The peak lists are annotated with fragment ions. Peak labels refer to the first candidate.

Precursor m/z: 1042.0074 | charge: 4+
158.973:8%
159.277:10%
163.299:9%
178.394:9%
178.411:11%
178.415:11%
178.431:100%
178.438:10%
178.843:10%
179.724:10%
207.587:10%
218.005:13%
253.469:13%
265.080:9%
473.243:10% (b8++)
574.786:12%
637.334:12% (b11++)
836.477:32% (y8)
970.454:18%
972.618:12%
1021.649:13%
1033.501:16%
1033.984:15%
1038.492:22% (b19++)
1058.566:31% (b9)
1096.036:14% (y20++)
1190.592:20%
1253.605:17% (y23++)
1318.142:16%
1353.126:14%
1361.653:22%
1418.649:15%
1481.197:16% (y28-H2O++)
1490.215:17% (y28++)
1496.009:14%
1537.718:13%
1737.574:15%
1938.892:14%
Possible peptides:
  VQW(+3.99)KVDNALQSGNSQESVTEQDSKDSTYSLSSTLTLSK: 0.35
Neutral mass: 4164.000 Da

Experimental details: The sample analysed here came from Homo sapiens. Sample details: material: synovial fluid, immunoprecipitated; clinical group: rheumatoid arthritis. Digestion enzyme: trypsin. Data were collected with HCD fragmentation on Orbitrap Fusion Lumos.